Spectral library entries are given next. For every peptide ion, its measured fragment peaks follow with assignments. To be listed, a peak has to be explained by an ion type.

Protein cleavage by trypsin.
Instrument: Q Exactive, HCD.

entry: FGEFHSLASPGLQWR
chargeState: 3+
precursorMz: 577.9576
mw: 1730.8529
MZ: [155.080,157.096,158.091,159.090,171.112,175.118,177.101,185.092,201.122,205.096,285.133,334.137,344.168,361.192,378.708,472.229,590.270,602.341,618.263,659.358,687.283,705.295,756.410,800.366,818.375,843.441,889.422,914.480,958.441,976.450,1027.561]
ab: [21,8,10,15,9,48,12,13,14,11,12,8,10,14,48,9,8,25,11,100,9,12,98,11,11,21,15,17,11,9,8]
annotation: ["internal-PG","internal-SP-CO","y1-NH3","immonium W","internal-GL","y1","a2","internal-SP","internal-SL","b2","internal-FH","b3","y2-NH3","y2","y6++","y3-NH3","a5","y4","b5","y5","b6-H2O","b6","y6","b7-H2O","b7","y7","b8","y8","b9-H2O","b9","y9"]
Confidence in the match: 0.99

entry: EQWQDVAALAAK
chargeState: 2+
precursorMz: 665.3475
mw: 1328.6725
MZ: [159.091,200.138,201.122,218.149,240.096,241.079,256.163,258.107,286.139,289.186,315.141,327.200,357.173,402.268,426.173,473.305,544.341,643.408,669.259,758.435,869.467,886.496,1072.569]
ab: [100,14,18,20,44,7,14,45,7,29,16,15,12,15,18,26,40,16,7,56,32,42,34]
annotation: ["immonium W","y2-H2O","y2-NH3","y2","b2-H2O","b2-NH3","internal-AAL","b2","internal-DVA","y3","internal-QW","internal-AALA","internal-DVAA","y4","b3-H2O","y5","y6","y7","b5-H2O","y8","y9-NH3","y9","y10"]
Confidence in the match: 0.90

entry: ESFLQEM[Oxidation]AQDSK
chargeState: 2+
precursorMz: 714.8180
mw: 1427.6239
MZ: [189.086,199.070,203.065,207.112,216.133,217.080,233.163,234.144,235.106,242.148,258.107,261.157,346.138,349.169,364.148,449.235,459.220,467.697,476.179,477.230,533.244,548.264,631.300,695.299,760.341,806.326,824.340,888.399,934.388,935.372,952.399,1001.482,1065.488,1212.554]
ab: [27,48,9,29,10,45,40,66,20,25,16,17,100,49,57,7,25,9,7,37,9,55,24,43,48,14,75,35,18,57,76,27,44,8]
annotation: ["a2","b2-H2O","internal-DS","internal-SF-CO","y2-H2O","b2","internal-FL-CO","y2","internal-SF","internal-LQ","internal-QE","internal-FL","b3-H2O","y3","b3","a4","b4-H2O","y8-H2O++","internal-QEM[Oxidation]A","b4","y9++","y5","y6-CH4SO","y6","y7-CH4SO","y7-H2O","y7","y8-CH4SO","b8-H2O","b8-NH3","b8","y9-CH4SO","y9","y10"]
Confidence in the match: 0.99